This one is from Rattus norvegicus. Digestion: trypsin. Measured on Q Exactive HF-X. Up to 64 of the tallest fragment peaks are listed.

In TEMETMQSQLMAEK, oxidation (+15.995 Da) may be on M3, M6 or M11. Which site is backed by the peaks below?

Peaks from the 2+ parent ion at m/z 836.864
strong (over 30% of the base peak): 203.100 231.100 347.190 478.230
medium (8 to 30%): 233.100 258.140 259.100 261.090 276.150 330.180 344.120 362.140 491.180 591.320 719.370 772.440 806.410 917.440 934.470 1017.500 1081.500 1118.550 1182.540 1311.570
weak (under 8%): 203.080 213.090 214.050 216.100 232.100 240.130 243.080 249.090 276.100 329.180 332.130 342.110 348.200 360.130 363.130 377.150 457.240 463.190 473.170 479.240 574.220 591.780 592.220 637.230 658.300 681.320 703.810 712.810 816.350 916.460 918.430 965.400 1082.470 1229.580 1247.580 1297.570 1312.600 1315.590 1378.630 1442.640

The modification is on M6: TEMETM[+15.9949]QSQLMAEK. Agreement with b3 at 362.140, y9 at 1081.500 and y10 at 1182.540 is found for M6 but not for M3. Fits M6, not M11: y4 at 478.230, y5 at 591.320 and y7 at 806.410.

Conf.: 0.99
Fragment matches:
m/z 203.10: a2
m/z 213.09: b2-18
m/z 231.10: b2
m/z 243.08: internal-EM-18
m/z 249.09: internal-TM[+15.9949]
m/z 258.14: y2-18
m/z 261.09: internal-EM
m/z 276.10: internal-M[+15.9949]Q
m/z 276.15: y2
m/z 329.18: y3-18
m/z 347.19: y3
m/z 362.14: b3
m/z 363.13: internal-M[+15.9949]QS
m/z 377.15: internal-TM[+15.9949]Q
m/z 457.24: internal-QSQL
m/z 473.17: b4-18
m/z 478.23: y4
m/z 491.18: b4
m/z 574.22: b5-18
m/z 591.32: y5
m/z 591.78: y10^2
m/z 592.22: b5
m/z 712.81: y12-18^2
m/z 719.37: y6
m/z 806.41: y7
m/z 916.46: y8-18
m/z 917.44: y8-17
m/z 934.47: y8
m/z 1017.50: y9-64
m/z 1081.50: y9
m/z 1118.55: y10-64
m/z 1182.54: y10
m/z 1311.57: y11
m/z 1378.63: y12-64
m/z 1442.64: y12